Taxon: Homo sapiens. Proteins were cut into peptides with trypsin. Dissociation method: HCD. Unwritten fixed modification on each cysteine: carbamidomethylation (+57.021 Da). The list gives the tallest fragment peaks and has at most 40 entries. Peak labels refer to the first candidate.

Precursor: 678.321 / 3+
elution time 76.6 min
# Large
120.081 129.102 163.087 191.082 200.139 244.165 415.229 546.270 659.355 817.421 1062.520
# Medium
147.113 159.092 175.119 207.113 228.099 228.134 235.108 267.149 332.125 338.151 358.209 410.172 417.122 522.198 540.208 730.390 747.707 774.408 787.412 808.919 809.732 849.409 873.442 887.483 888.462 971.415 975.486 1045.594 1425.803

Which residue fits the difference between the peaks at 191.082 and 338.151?
Subtraction gives 147.069, which matches the residue mass of phenylalanine (F) (147.068).

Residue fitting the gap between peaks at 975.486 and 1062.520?
A residue mass of 87.032, that of serine (S), matches the observed gap of 87.034.

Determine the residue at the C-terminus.
Lysine, K.

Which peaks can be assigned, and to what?
147.113 (y1 +K), 244.165 (y2 +P), 358.209 (y3 +N), 415.229 (y4 +G), 546.270 (y5 +M), 659.355 (y6 +I), 730.390 (y7 +A), 817.421 (y8 +S), 888.462 (y9 +A), 975.486 (y10 +S), 1062.520 (y11 +S), 191.082 (b1 +(carb)-F), 338.151 (b2 +F), 540.208 (b4 +DS), 971.415 (b8), 129.102 (y1-H2O), 522.198 (b4-H2O), 163.087 (a1), 200.139 (internal-NL-CO), 207.113 (internal-SF-CO), 228.134 (internal-NL), 235.108 (internal-SF), 120.081 (imm(F))

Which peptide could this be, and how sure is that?
(carb)-FFDSFGNLSSASAIMGNPK [99%]

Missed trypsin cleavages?
Count: 0.

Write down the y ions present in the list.
y1, y2, y3, y4, y5, y6, y7, y8, y9, y10 and y11.

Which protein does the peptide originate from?
Hemoglobin subunit gamma-2 (HBG2, P69892), residues 42 to 60; it is shared, with other genes numbering 1.

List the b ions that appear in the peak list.
b1, b2, b4 and b8.